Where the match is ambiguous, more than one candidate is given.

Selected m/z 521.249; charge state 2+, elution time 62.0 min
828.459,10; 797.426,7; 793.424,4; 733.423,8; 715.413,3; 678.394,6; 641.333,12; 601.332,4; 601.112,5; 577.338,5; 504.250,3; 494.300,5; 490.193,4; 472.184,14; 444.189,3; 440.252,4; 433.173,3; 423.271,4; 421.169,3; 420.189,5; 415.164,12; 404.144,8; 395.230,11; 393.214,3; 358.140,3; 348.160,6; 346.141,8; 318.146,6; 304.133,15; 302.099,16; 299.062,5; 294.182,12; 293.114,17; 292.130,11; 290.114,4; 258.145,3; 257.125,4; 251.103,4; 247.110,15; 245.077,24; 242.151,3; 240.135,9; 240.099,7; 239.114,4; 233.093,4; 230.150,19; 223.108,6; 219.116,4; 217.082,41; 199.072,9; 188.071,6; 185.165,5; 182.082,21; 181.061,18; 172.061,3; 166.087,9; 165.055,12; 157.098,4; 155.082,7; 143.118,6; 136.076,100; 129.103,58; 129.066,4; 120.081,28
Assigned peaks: imm(F) (120.081) | y1 (166.087) | a2 (217.082) | b2 (245.077) | y2 (294.182) | b3 (302.099) | internal GVM[Oxidation] (304.133) | internal M[Oxidation]VT (348.160) | y3 (395.230) | internal EGVM[Oxidation] (433.173) | y4 (494.300) | y5-CH4SO (577.338) | y5 (641.333) | y7-CH4SO (733.423) | y7 (797.426)
Best match: DEGVM[Oxidation]VTKF - confident
Modified residues: oxidation on M5; Molecular formula: C45H72N10O16S; Share of listed intensity explained: 30%; Organism: Homo sapiens; Observed mass: 1040.483 Da

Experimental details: Sample from Homo sapiens. Conditions of this sample: material: lung tumor tissue; clinical group: non-small cell lung carcinoma; extract: MHC class I immunoprecipitation (W6/32), eluted peptides. Peptides analyzed as is, no protease digest. The instrument used was orbitrap.